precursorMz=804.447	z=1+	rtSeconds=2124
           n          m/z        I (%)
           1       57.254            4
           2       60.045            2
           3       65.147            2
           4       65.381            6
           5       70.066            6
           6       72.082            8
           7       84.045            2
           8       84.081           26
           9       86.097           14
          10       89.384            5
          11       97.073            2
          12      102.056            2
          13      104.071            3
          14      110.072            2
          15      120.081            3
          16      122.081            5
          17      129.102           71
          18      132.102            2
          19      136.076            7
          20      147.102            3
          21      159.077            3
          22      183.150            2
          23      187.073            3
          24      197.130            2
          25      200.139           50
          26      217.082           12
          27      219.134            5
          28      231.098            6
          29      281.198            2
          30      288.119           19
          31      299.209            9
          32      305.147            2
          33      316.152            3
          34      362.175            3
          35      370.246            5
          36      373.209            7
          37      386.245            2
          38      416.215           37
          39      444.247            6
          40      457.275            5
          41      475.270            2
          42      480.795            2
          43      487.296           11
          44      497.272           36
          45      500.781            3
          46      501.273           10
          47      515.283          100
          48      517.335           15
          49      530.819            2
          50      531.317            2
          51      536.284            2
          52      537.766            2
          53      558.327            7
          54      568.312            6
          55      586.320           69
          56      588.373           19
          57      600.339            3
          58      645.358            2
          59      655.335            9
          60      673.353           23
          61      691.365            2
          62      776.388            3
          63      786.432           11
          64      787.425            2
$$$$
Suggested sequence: SEAKVASL, probability 99%
Mods: none | Bond coverage: 6 of 7 | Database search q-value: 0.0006 | Protein match: Coiled-coil domain-containing protein 34 (CCDC34, Q96HJ3) | Residues: 103-110 | Species: Homo sapiens | Precursor neutral mass: 803.440 Da | Order taken from the database: S1-E2
Peak identities: 515.283 b5, 586.320 b6, 200.139 AK internal, 416.215 b4, 497.272 b5-H2O, 84.081 imm(K-NH3), 673.353 b7, 288.119 b3, 588.373 y6, 517.335 y5, 86.097 imm(L/I), 217.082 b2, 786.432 precursor-H2O, 299.209 AKV internal, 72.082 imm(V), 558.327 a6, 568.312 b6-H2O, 219.134 y2, 370.246 AKVA internal, 159.077 AS internal, 84.045 imm(E-H2O), 787.425 precursor-NH3, 102.056 imm(E), 645.358 a7, 132.102 y1, 60.045 a1

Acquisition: Sampled organism(s): Homo sapiens. The study asks how the aminopeptidase ERAP2 shapes the peptide repertoire presented by HLA-B*40:02, an MHC class I allele linked to ankylosing spondylitis. HLA-B*40:02-bound peptides from wild-type and CRISPR ERAP2-knockout C1R-B*40:02 transfectant cells were compared by label-free quantitative LC-MS/MS, with three independent preparations per cell line. Sample details: strain: HMy2.C1R transfected with HLA-B*40:02; material: B lymphoblastoid cells; extract: HLA class I-bound peptides (W6/32 immunoaffinity, acid elution). Enzyme field: none; sample not digested. Fragmentation was carried out by HCD, with Q Exactive as the instrument.